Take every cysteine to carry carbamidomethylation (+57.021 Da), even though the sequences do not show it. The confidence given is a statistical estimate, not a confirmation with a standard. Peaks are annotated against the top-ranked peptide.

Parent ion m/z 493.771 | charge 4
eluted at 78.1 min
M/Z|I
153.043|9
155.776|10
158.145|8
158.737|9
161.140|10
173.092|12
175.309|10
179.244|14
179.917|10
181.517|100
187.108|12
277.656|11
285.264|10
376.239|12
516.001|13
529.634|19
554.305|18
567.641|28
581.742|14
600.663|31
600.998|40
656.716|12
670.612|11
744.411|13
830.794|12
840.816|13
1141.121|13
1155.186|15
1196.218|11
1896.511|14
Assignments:
554.305	y4+
277.656	y4++
567.641	y15+++
600.663	y16+++ +V
173.092	b2+ +TA
600.998	y16+++ 13C
Peptide candidates:
* TAVDVAEHNIAALLHELR - 60%

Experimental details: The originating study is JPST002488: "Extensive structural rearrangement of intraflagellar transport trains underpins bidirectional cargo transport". The sample originates from Chlamydomonas reinhardtii. Deciliated cilia cross-linked in situ with 1 mM DSSO, acetone precipitated, reduced, alkylated, digested with trypsin/LysC, C18 desalted, fractionated by Superdex 30 size exclusion chromatography; Orbitrap Eclipse LC-MS with FAIMS at several compensation voltages. The sample: strain: CC-4422 (dhc1b-3, mt+); genotype: dhc1b-3 temperature-sensitive dynein-2 heavy chain mutant; material: cilia; treatment: 34 °C for 10 hours, in situ DSSO cross-linking; medium: Tris-acetate-phosphate (TAP); extract: DSSO cross-linked peptides, size exclusion chromatography fraction; fraction: SEC C4. Proteolysis was carried out with trypsin. The peptides were measured on Orbitrap Eclipse.